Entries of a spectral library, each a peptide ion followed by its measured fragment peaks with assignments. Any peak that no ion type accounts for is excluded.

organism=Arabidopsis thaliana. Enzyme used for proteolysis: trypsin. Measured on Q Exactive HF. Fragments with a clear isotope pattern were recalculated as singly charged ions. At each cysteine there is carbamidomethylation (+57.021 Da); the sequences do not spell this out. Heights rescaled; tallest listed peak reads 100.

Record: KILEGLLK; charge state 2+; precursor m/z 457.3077
[
    84.045 (10.0) immonium E-H2O
    84.081 (74.9) immonium K-NH3
    86.097 (100.0) immonium L/I
    101.108 (7.3) a1
    102.055 (5.6) immonium E
    129.102 (97.6) y1-H2O
    130.086 (21.5) y1-NH3
    147.113 (48.5) y1
    214.192 (3.8) a2
    225.160 (4.5) b2-NH3
    242.186 (7.5) b2
    260.196 (11.1) y2
    300.154 (5.4) internal LEG
    413.241 (6.9) internal ILEG
    430.304 (7.7) y4
    559.344 (8.5) y5
    654.424 (5.0) b6
    672.427 (42.2) y6
    785.514 (20.9) y7
    913.610 (40.8) precursor
]
Posterior probability: 0.99

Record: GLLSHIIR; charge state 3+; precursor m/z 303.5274
[
    86.097 (81.0) immonium L/I
    110.072 (10.8) immonium H
    143.118 (82.2) a2
    171.113 (10.3) b2
    173.129 (7.3) internal LS-CO
    175.119 (14.0) y1
    197.104 (2.7) internal SH-CO
    201.124 (4.3) internal LS
    207.088 (1.3) internal SH-H2O
    223.156 (2.1) internal HI-CO
    225.098 (10.5) internal SH
    251.151 (1.9) internal HI
    288.203 (14.6) y2
    320.172 (4.0) internal LSH-H2O
    338.182 (5.2) internal LSH
    401.287 (33.1) y3
    451.266 (5.0) internal LLSH
    538.346 (100.0) y4
    625.378 (79.9) y5
    720.451 (5.6) y6-H2O
    738.461 (42.1) y6
]
Posterior probability: 0.99